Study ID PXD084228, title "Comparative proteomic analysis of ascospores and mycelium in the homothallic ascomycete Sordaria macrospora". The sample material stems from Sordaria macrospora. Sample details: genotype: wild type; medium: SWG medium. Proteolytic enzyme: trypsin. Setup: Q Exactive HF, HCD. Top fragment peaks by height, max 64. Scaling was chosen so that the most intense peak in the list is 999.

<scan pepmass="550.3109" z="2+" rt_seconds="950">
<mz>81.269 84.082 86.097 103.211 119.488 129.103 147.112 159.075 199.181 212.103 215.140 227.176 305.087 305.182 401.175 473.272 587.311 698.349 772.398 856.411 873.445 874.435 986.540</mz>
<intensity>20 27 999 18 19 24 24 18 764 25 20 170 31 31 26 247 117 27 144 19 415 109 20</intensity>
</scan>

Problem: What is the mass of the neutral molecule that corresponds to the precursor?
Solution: By the relation M = (m/z − 1.00728) × 2, M is 1098.607 Da.

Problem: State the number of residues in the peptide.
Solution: 11 amino acid residues.

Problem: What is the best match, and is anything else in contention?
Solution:
* LITGQNPASAK, 0.99

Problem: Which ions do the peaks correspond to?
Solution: 86.097 [L/I immonium], 199.181 [a2], 873.445 [y9], 473.272 [y5], 227.176 [b2], 772.398 [y8], 587.311 [y6], 305.182 [y3], 84.082 [K-NH3 immonium], 698.349 [y7-NH3], 212.103 [internal-NP], 129.103 [y1-H2O], 147.112 [y1], 215.140 [internal-IT], 986.540 [y10], 856.411 [y9-NH3], 159.075 [internal-TG]